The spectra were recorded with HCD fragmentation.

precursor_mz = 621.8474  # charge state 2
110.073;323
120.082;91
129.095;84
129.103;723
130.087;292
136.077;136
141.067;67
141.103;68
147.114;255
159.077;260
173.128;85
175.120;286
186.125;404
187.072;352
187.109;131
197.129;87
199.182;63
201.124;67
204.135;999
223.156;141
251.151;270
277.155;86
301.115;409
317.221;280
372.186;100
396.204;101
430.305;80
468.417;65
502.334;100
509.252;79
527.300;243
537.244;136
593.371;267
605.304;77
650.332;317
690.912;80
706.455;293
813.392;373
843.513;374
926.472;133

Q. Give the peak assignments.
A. 147.114 -> y1, 204.135 -> y2, 317.221 -> y3, 430.305 -> y4, 593.371 -> y5, 706.455 -> y6, 843.513 -> y7, 187.072 -> b2, 301.115 -> b3, 537.244 -> b5, 650.332 -> b6, 813.392 -> b7, 926.472 -> b8, 129.103 -> y1-H2O, 130.087 -> y1-NH3, 186.125 -> y2-H2O, 187.109 -> y2-NH3, 159.077 -> a2, 509.252 -> a5, 223.156 -> int HI-CO, 251.151 -> int HI, 277.155 -> int IY, 527.300 -> int HIYL, 110.073 -> immonium H, 136.077 -> immonium Y

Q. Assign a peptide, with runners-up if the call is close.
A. GENVHIYLIGK
Match probability: 0.99

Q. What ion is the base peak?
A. The ion y2 gives the peak at m/z 204.135; it corresponds to the last 2 residues (GK), charge 1+.

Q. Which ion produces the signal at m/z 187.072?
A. Peak m/z 187.072 -> b2: the first 2 residues (GE), charge 1+.